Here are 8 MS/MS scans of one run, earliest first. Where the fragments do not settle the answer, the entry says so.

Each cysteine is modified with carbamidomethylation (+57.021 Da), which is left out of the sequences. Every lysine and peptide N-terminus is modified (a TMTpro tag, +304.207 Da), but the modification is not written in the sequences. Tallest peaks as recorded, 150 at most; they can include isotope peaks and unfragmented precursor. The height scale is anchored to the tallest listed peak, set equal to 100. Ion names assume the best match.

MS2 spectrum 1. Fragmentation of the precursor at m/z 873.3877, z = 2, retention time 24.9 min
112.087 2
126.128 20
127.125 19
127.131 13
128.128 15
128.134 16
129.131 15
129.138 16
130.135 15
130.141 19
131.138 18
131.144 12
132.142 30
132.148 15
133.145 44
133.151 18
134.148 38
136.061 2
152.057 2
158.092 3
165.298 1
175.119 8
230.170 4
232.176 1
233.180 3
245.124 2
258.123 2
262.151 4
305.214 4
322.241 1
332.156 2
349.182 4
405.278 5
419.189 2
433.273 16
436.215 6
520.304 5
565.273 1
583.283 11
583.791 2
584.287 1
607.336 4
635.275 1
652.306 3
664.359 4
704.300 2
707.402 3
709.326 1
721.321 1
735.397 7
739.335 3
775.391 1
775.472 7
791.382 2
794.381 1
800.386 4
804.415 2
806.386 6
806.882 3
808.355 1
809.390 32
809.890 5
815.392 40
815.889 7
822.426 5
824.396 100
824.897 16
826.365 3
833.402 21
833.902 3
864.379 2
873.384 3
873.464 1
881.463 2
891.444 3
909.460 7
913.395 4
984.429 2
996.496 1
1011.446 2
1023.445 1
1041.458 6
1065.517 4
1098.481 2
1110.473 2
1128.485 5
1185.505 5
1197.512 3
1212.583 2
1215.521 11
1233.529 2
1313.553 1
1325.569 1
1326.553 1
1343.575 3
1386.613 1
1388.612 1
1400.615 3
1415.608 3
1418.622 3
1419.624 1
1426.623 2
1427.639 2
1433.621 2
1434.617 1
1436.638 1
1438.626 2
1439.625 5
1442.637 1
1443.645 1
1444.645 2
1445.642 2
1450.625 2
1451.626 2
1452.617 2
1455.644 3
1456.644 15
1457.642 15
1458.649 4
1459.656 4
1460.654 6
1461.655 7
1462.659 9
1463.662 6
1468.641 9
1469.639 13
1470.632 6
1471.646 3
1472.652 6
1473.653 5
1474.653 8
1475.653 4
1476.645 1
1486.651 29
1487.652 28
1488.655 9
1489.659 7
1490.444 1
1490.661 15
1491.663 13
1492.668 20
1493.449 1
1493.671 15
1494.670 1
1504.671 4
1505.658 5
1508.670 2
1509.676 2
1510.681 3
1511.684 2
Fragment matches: 175.12: y1 +R, 262.15: y2 +S, 349.18: y3 +S, 436.22: y4 +S, 583.28: y5 +F, 433.27: b1 +Q, 520.30: b2 +S, 607.34: b3 +S, 664.36: b4 +G, 735.40: b5 +A, 822.43: b6 +S, 909.46: b7 +S, 996.50: b8 +S, 158.09: y1-NH3, 245.12: y2-NH3, 332.16: y3-NH3, 419.19: y4-NH3, 565.27: y5-H2O, 652.31: y6-H3PO4, 739.34: y7-H3PO4, 826.37: y8-H3PO4, 913.40: y9-H3PO4, 984.43: y10-H3PO4, 1041.46: y11-H3PO4, 1128.49: y12-H3PO4, 1215.52: y13-H3PO4, 804.42: b6-H2O, 891.44: b7-H2O, 1065.52: b9-H3PO4, 1212.58: b10-H3PO4, 405.28: a1, 707.40: a5, 881.46: a7, 824.40: p-H3PO4²⁺, 864.38: p-H2O²⁺, 873.38: p²⁺, 112.09: imm(R-NH3), 305.21: whole tag, 126.13: tag reporter, 127.13: tag reporter, 127.13: tag reporter, 128.13: tag reporter, 128.13: tag reporter, 129.13: tag reporter, 129.14: tag reporter, 130.14: tag reporter, 130.14: tag reporter, 131.14: tag reporter, 131.14: tag reporter, 132.14: tag reporter, 132.15: tag reporter, 133.15: tag reporter, 133.15: tag reporter, 134.15: tag reporter, 584.29: y5+i, 824.90: p-H3PO4²⁺+i
Candidate sequences:
* QSSGASSSS[+79.9663]FSSSR (confidence 98%)
Theoretical neutral mass: 1744.7590 Da; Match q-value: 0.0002

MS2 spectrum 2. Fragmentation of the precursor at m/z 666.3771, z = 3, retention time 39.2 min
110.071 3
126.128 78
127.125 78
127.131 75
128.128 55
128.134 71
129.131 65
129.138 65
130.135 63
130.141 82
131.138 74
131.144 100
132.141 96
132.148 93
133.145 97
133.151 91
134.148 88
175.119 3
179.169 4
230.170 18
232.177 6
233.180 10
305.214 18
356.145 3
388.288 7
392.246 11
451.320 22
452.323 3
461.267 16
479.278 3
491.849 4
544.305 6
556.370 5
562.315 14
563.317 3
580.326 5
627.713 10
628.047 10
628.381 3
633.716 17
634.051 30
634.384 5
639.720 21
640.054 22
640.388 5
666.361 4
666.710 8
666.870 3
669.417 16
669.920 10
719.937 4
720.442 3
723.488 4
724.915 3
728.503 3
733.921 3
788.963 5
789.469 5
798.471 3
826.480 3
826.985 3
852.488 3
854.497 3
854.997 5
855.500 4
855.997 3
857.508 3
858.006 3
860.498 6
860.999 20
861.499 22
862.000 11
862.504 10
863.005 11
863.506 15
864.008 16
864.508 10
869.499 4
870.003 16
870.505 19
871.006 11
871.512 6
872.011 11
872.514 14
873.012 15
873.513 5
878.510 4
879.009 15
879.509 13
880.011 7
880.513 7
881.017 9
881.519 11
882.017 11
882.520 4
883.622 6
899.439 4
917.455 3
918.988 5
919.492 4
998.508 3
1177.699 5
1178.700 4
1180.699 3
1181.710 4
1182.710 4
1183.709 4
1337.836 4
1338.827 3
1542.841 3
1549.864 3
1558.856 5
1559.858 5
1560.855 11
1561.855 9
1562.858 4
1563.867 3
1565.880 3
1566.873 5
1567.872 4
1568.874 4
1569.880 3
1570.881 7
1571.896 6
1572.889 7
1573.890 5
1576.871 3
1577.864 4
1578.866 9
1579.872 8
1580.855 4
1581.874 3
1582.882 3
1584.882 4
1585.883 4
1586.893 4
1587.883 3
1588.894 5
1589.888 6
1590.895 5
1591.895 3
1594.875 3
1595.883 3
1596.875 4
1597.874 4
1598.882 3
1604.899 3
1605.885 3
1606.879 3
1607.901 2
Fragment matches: 451.32: y1 +K, 883.62: y2 +K, 491.85: y3²⁺ +V, 556.37: y4²⁺ +E, 1337.84: y6 +PE, 669.42: y6²⁺, 392.25: b1 +S, 479.28: b2 +S, 461.27: b2-H2O, 562.32: b3-H3PO4, 917.46: b6-H3PO4, 724.92: b8-H3PO4²⁺, 633.72: p-H3PO4³⁺, 356.15: PEE internal, 305.21: whole tag, 126.13: tag reporter, 127.13: tag reporter, 127.13: tag reporter, 128.13: tag reporter, 128.13: tag reporter, 129.13: tag reporter, 129.14: tag reporter, 130.14: tag reporter, 130.14: tag reporter, 131.14: tag reporter, 131.14: tag reporter, 132.14: tag reporter, 132.15: tag reporter, 133.15: tag reporter, 133.15: tag reporter, 134.15: tag reporter, 452.32: y1+i, 563.32: b3-H3PO4+i, 634.05: p-H3PO4³⁺+i, 634.38: p-H3PO4³⁺+2i, 669.92: y6²⁺+i
Candidate sequences:
* SST[+79.9663]PEEVKK (confidence 90%)
* SS[+79.9663]TPEEVKK (confidence 5%)
The site of the modification is ambiguous.
Theoretical neutral mass: 1996.1064 Da

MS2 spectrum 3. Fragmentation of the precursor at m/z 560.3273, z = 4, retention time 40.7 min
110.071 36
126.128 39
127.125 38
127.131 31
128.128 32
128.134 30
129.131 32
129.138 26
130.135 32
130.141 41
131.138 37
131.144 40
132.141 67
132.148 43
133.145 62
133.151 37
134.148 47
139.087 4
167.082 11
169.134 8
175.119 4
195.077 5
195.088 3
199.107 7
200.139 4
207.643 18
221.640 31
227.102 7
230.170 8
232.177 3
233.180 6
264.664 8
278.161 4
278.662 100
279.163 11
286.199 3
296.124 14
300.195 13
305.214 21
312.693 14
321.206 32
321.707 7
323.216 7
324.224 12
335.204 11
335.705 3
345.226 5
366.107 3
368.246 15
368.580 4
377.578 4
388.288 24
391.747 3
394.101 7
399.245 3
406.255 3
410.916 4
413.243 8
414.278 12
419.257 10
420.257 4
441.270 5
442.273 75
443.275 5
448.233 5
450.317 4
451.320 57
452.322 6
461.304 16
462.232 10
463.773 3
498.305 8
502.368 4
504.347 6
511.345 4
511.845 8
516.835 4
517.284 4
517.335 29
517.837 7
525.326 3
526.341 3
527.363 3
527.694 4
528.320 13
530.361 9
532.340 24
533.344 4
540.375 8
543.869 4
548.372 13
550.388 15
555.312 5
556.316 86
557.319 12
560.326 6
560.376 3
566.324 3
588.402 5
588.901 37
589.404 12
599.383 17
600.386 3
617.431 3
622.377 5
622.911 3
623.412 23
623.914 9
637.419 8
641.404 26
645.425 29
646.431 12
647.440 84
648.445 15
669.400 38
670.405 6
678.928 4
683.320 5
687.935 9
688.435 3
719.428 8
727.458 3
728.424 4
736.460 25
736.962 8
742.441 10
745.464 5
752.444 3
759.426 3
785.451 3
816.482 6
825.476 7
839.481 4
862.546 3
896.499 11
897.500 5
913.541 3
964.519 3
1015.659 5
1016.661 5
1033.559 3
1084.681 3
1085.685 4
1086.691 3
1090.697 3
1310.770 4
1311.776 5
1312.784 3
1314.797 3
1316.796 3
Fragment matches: 175.12: y1 +R, 525.33: y4 +PPR, 622.38: y5 +P, 719.43: y6 +P, 816.48: y7 +P, 913.54: y8 +P, 532.34: b3 +LGG, 566.32: b5²⁺ +KS[+79.9663], 517.34: b5-H3PO4²⁺, 504.35: a3, 560.33: p⁴⁺, 305.21: whole tag, 126.13: tag reporter, 127.13: tag reporter, 127.13: tag reporter, 128.13: tag reporter, 128.13: tag reporter, 129.13: tag reporter, 129.14: tag reporter, 130.14: tag reporter, 130.14: tag reporter, 131.14: tag reporter, 131.14: tag reporter, 132.14: tag reporter, 132.15: tag reporter, 133.15: tag reporter, 133.15: tag reporter, 134.15: tag reporter, 517.84: b5-H3PO4²⁺+i, 533.34: b3+i
Candidate sequences:
* LGGKS[+79.9663]PPPPPPPPRR (confidence 90%)
Theoretical neutral mass: 2237.2695 Da; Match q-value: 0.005

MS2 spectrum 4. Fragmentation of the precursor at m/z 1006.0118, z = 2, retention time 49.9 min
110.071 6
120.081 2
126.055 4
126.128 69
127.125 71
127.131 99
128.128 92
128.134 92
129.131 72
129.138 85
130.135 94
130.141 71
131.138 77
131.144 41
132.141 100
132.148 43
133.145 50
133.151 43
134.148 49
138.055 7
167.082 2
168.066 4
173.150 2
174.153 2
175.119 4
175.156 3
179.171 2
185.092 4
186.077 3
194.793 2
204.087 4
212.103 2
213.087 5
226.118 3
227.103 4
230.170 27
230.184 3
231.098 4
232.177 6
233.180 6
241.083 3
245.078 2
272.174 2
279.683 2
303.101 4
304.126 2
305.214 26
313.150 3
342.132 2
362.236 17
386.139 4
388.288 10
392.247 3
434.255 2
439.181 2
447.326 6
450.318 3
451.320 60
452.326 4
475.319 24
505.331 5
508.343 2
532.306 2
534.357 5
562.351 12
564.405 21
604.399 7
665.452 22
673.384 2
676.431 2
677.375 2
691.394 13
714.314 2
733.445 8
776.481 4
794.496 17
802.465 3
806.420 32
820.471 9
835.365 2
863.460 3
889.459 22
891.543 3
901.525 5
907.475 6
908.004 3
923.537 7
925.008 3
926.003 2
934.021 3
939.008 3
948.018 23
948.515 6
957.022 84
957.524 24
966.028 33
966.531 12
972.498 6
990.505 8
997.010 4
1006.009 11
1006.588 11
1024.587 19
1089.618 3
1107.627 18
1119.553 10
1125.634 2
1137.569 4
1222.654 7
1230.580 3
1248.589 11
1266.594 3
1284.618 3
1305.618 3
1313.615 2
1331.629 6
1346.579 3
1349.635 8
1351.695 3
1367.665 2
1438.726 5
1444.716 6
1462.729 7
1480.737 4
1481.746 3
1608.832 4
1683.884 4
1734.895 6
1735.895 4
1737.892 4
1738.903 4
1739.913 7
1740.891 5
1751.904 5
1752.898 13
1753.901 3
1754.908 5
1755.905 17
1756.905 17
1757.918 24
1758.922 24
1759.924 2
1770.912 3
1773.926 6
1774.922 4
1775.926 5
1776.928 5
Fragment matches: 451.32: y1 +K, 564.41: y2 +L, 665.45: y3 +T, 794.50: y4 +E, 923.54: y5 +E, 1024.59: y6 +T, 362.24: b1 +G, 475.32: b2 +L, 562.35: b3 +S, 691.39: b4 +E, 806.42: b5 +D, 1346.58: b9, 776.48: y4-H2O, 1107.63: y7-H3PO4, 1222.65: y8-H3PO4, 1351.70: y9-H3PO4, 1438.73: y10-H3PO4, 673.38: b4-H2O, 889.46: b6-H3PO4, 990.51: b7-H3PO4, 1119.55: b8-H3PO4, 1248.59: b9-H3PO4, 1349.64: b10-H3PO4, 1462.73: b11-H3PO4, 447.33: a2, 534.36: a3, 957.02: p-H3PO4²⁺, 997.01: p-H2O²⁺, 1006.01: p²⁺, 213.09: TE-H2O internal, 231.10: TE internal, 245.08: ED internal, 305.21: whole tag, 126.13: tag reporter, 127.13: tag reporter, 127.13: tag reporter, 128.13: tag reporter, 128.13: tag reporter, 129.13: tag reporter, 129.14: tag reporter, 130.14: tag reporter, 130.14: tag reporter, 131.14: tag reporter, 131.14: tag reporter, 132.14: tag reporter, 132.15: tag reporter, 133.15: tag reporter, 133.15: tag reporter, 134.15: tag reporter, 452.33: y1+i, 957.52: p-H3PO4²⁺+i
Candidate sequences:
* GLSEDT[+79.9663]TEETLK (confidence 75%)
* GLSEDTT[+79.9663]EETLK (confidence 25%)
The site of the modification is ambiguous.

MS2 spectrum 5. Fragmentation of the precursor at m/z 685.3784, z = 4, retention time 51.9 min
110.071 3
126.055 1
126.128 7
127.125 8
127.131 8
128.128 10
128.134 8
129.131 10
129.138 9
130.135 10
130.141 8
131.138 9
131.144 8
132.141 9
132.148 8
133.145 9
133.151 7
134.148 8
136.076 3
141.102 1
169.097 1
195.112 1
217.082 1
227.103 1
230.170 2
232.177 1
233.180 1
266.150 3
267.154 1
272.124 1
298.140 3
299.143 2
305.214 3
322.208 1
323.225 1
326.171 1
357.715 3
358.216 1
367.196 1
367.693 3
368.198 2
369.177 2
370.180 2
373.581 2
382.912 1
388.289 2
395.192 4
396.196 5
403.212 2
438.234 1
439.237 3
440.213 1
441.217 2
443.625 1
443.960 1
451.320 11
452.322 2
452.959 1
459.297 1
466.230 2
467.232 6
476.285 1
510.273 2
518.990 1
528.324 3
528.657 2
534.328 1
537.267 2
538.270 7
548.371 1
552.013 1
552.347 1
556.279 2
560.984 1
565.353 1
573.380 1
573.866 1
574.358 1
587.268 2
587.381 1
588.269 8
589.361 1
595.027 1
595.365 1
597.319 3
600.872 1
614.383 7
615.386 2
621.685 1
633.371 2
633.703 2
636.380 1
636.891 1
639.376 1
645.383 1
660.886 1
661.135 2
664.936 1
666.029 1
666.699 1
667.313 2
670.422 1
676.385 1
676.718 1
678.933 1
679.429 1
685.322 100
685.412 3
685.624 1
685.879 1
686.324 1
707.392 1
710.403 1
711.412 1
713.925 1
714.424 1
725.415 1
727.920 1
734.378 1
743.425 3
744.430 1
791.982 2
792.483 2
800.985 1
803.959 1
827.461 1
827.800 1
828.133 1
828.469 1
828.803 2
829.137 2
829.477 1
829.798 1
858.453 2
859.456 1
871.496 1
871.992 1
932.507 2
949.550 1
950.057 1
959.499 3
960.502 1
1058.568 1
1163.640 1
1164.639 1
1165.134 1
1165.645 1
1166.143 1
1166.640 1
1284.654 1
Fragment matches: 451.32: y1 +K, 614.38: y2 +Y, 743.43: y3 +E, 858.45: y4 +D, 959.50: y5 +T, 1058.57: y6 +V, 1284.65: y8 +PE, 727.92: b7²⁺, 560.98: b9³⁺ +PE, 666.03: b12³⁺ +VTD, 725.42: y3-H2O, 714.42: b4-H3PO4, 357.72: b4-H3PO4²⁺, 573.87: b5-H3PO4²⁺, 678.93: b7-H3PO4²⁺, 791.98: b9-H3PO4²⁺, 932.51: b11-NH3²⁺, 949.55: b12-H3PO4²⁺, 660.89: p-H3PO4⁴⁺, 326.17: PEV internal, 136.08: imm(Y), 305.21: whole tag, 126.13: tag reporter, 127.13: tag reporter, 127.13: tag reporter, 128.13: tag reporter, 128.13: tag reporter, 129.13: tag reporter, 129.14: tag reporter, 130.14: tag reporter, 130.14: tag reporter, 131.14: tag reporter, 131.14: tag reporter, 132.14: tag reporter, 132.15: tag reporter, 133.15: tag reporter, 133.15: tag reporter, 134.15: tag reporter, 358.22: b4-H3PO4²⁺+i, 452.32: y1+i, 615.39: y2+i, 661.14: p-H3PO4⁴⁺+i, 679.43: b7-H3PO4²⁺+i, 744.43: y3+i, 792.48: b9-H3PO4²⁺+i, 859.46: y4+i, 950.06: b12-H3PO4²⁺+i, 960.50: y5+i
Candidate sequences:
* RSPS[+79.9663]KPLPEVTDEYK (confidence 65%)
* RS[+79.9663]PSKPLPEVTDEYK (confidence 30%)
The site of the modification is ambiguous.

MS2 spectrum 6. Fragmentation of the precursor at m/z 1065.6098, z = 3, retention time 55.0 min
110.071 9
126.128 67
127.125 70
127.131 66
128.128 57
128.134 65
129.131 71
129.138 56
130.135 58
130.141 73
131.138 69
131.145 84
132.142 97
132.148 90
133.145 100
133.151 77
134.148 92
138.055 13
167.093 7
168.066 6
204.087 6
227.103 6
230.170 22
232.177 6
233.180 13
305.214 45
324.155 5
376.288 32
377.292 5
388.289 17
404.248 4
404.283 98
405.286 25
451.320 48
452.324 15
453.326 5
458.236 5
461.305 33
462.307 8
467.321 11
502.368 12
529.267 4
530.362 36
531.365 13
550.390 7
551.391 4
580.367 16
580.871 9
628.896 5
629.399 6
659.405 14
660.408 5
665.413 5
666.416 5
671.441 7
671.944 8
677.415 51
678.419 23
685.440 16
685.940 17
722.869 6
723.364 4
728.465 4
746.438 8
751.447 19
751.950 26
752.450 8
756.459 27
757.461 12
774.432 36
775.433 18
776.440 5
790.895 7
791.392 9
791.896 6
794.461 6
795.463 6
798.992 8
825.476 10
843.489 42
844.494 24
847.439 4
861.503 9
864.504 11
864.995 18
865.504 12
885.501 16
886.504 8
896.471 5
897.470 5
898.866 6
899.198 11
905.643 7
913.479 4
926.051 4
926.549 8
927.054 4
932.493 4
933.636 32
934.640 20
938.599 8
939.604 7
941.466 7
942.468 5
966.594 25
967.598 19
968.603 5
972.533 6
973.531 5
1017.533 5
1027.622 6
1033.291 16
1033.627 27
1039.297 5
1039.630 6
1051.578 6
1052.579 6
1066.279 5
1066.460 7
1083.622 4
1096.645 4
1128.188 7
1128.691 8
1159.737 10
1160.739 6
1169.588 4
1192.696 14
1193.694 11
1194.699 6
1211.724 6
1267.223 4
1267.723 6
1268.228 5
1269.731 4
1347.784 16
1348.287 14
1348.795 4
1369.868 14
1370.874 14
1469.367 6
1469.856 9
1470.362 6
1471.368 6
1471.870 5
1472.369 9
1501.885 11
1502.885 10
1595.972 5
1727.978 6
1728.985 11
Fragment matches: 451.32: y1 +K, 580.37: y2 +E, 677.42: y3 +P, 941.47: y5 +PS[+79.9663], 913.48: y10²⁺, 404.28: b1 +V, 933.64: b3 +PK, 467.32: b3²⁺, 1159.74: b5 +PE, 628.90: b6²⁺ +P, 1369.87: b7 +I, 685.44: b7²⁺, 1595.97: b9 +PE, 659.41: y3-H2O, 746.44: y4-H3PO4, 843.49: y5-H3PO4, 972.53: y6-H3PO4, 1501.89: y8-H3PO4, 751.45: y8-H3PO4²⁺, 1727.98: y10-H3PO4, 864.50: y10-H3PO4²⁺, 376.29: a1, 905.64: a3, 324.16: PEP internal, 756.46: PKPE internal, 885.50: PEPKE internal, 966.59: PKPEPI internal, 305.21: whole tag, 126.13: tag reporter, 127.13: tag reporter, 127.13: tag reporter, 128.13: tag reporter, 128.13: tag reporter, 129.13: tag reporter, 129.14: tag reporter, 130.14: tag reporter, 130.14: tag reporter, 131.14: tag reporter, 131.15: tag reporter, 132.14: tag reporter, 132.15: tag reporter, 133.15: tag reporter, 133.15: tag reporter, 134.15: tag reporter, 377.29: a1+i, 405.29: b1+i, 452.32: y1+i, 453.33: y1+2i, 629.40: b6²⁺+i, 660.41: y3-H2O+i, 678.42: y3+i, 685.94: b7²⁺+i, 751.95: y8-H3PO4²⁺+i, 752.45: y8-H3PO4²⁺+2i, 757.46: PKPE internal+i, 844.49: y5-H3PO4+i, 886.50: PEPKE internal+i, 934.64: b3+i, 942.47: y5+i, 967.60: PKPEPI internal+i, 968.60: PKPEPI internal+2i, 973.53: y6-H3PO4+i, 1160.74: b5+i, 1370.87: b7+i, 1502.89: y8-H3PO4+i, 1728.99: y10-H3PO4+i
Candidate sequences:
* VPKPEPIPEPKEPS[+79.9663]PEK (confidence 99%)
Theoretical neutral mass: 3193.8146 Da; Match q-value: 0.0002

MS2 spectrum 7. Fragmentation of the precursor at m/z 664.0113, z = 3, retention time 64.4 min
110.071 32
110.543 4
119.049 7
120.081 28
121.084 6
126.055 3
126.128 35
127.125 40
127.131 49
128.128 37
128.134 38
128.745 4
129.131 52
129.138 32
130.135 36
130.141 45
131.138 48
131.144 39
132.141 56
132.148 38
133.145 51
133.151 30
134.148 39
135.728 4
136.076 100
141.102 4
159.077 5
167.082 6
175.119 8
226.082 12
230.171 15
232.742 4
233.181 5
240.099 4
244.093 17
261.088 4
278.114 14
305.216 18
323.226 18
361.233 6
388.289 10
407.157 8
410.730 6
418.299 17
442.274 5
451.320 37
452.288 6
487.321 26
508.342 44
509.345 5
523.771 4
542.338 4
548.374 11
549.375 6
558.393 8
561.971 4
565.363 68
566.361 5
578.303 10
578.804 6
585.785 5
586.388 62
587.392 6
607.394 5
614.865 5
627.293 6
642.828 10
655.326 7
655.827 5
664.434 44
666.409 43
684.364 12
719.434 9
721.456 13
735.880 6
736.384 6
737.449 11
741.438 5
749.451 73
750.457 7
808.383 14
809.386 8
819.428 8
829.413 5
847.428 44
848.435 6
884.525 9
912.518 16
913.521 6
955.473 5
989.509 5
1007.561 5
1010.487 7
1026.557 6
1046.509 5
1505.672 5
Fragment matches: 451.32: y1 +K, 508.34: y2 +G, 565.36: y3 +G, 666.41: y4 +T, 737.45: y5 +A, 418.30: b1 +I, 684.36: b3 +S[+79.9663]V, 847.43: b4 +Y, 1010.49: b5 +Y, 719.43: y5-H2O, 487.32: b2-H3PO4, 586.39: b3-H3PO4, 749.45: b4-H3PO4, 829.41: b4-H2O, 912.52: b5-H3PO4, 1026.56: b6-H3PO4, 159.08: TG internal, 226.08: NE-H2O internal, 244.09: NE internal, 278.11: YN internal, 407.16: YNE internal, 136.08: imm(Y), 305.22: whole tag, 126.13: tag reporter, 127.13: tag reporter, 127.13: tag reporter, 128.13: tag reporter, 128.13: tag reporter, 129.13: tag reporter, 129.14: tag reporter, 130.14: tag reporter, 130.14: tag reporter, 131.14: tag reporter, 131.14: tag reporter, 132.14: tag reporter, 132.15: tag reporter, 133.15: tag reporter, 133.15: tag reporter, 134.15: tag reporter, 509.35: y2+i, 566.36: y3+i, 587.39: b3-H3PO4+i, 750.46: b4-H3PO4+i, 848.44: b4+i, 913.52: b5-H3PO4+i
Candidate sequences:
* IS[+79.9663]VYYNEATGGK (confidence 99%)
Theoretical neutral mass: 1989.0106 Da; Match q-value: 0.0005

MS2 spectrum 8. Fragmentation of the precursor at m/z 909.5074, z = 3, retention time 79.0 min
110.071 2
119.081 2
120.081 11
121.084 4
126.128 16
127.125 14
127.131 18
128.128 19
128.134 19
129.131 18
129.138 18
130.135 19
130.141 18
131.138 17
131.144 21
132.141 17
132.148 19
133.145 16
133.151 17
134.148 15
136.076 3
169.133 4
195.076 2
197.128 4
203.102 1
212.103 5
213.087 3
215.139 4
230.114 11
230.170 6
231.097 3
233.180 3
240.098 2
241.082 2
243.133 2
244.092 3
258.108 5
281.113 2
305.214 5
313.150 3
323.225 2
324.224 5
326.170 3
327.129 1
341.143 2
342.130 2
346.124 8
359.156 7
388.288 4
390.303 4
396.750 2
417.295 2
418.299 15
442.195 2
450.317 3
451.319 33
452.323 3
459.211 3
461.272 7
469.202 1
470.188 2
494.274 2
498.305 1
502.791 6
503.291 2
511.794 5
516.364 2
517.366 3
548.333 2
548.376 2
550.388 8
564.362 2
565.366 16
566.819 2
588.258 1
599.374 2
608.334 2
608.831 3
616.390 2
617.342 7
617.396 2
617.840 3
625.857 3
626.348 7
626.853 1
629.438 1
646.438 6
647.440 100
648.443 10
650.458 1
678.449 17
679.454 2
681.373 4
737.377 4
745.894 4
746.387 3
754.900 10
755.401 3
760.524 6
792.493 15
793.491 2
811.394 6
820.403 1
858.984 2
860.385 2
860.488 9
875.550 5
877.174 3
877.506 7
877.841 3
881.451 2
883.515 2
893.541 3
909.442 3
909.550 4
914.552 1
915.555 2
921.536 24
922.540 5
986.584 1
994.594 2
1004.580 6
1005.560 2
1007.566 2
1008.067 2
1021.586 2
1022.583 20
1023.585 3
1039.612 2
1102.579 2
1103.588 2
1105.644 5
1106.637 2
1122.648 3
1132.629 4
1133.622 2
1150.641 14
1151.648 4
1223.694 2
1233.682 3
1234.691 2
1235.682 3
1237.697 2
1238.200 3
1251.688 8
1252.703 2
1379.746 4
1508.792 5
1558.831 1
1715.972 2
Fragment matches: 451.32: y1 +K, 550.39: y2 +V, 647.44: y3 +P, 324.22: y3²⁺, 760.52: y4 +I, 875.55: y5 +D, 1105.64: y7 +TE, 418.30: b1 +L, 565.37: b2 +F, 678.45: b3 +L, 792.49: b4 +N, 921.54: b5 +E, 1022.58: b6 +T, 1150.64: b7 +Q, 1251.69: b8 +T, 1379.75: b9 +Q, 1508.79: b10 +E, 986.58: y6-H2O, 1005.56: b6-NH3, 1132.63: b7-H2O, 1233.68: b8-H2O, 390.30: a1, 650.46: a3, 893.54: a5, 994.59: a6, 1122.65: a7, 1223.69: a8, 169.13: PV-CO internal, 197.13: PV internal, 203.10: ET-CO internal, 212.10: TQ-H2O internal, 213.09: ET-H2O internal, 215.14: IT internal, 230.11: TQ internal, 231.10: ET internal, 240.10: QE-H2O internal, 243.13: EI internal, 244.09: NE internal, 258.11: QE internal, 326.17: DIP internal, 341.14: ETQ-H2O internal, 346.12: TED internal, 359.16: ETQ internal, 459.21: ITED internal, 120.08: imm(F), 305.21: whole tag, 126.13: tag reporter, 127.13: tag reporter, 127.13: tag reporter, 128.13: tag reporter, 128.13: tag reporter, 129.13: tag reporter, 129.14: tag reporter, 130.14: tag reporter, 130.14: tag reporter, 131.14: tag reporter, 131.14: tag reporter, 132.14: tag reporter, 132.15: tag reporter, 133.15: tag reporter, 133.15: tag reporter, 134.15: tag reporter, 452.32: y1+i, 648.44: y3+i, 679.45: b3+i, 793.49: b4+i, 922.54: b5+i, 1023.59: b6+i, 1133.62: b7-H2O+i, 1151.65: b7+i, 1234.69: b8-H2O+i
Candidate sequences:
* LFLNETQTQEITEDIPVK (confidence 99%)
Theoretical neutral mass: 2725.5035 Da; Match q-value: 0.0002

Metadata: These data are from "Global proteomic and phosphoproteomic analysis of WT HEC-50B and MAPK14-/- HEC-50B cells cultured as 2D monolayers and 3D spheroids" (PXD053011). Sample source (organism): Homo sapiens. Sample conditions: strain: HEC-50B; material: cells; time: 12 days culture; extract: phosphopeptides (Fe-NTA enrichment); mixed conditions: wild type and MAPK14 knockout, 2D monolayer and 3D spheroid; fraction: 1. Proteolysis: trypsin. Data were collected with HCD fragmentation on Orbitrap Exploris 480.